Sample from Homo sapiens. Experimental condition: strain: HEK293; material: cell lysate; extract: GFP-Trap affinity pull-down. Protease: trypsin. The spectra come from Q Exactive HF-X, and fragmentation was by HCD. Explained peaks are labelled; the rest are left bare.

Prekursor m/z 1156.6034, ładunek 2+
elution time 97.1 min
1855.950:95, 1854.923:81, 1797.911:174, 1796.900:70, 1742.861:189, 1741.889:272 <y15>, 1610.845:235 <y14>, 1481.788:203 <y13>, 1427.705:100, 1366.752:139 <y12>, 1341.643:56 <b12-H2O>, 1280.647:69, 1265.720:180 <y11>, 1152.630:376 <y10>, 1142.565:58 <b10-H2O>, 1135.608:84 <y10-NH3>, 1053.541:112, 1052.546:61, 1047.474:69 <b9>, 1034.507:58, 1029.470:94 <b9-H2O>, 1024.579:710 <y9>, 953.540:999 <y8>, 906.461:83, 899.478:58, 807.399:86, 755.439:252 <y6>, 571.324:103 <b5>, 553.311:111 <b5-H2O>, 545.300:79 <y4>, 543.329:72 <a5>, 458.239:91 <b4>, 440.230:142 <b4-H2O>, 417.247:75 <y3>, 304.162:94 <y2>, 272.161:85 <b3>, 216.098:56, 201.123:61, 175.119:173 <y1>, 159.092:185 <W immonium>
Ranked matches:
  GLTWLMEDTLQAPTPLQIER	99%
Modifications: none
Elemental formula: C103H166N26O32S
Precursor mass error: +1.7 ppm
Bond coverage: 15 of 19
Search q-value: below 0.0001
Species: Homo sapiens
Observed mass: 2311.192 Da
Stretches of unproven order: G1-T3, P13-T14, P15-L16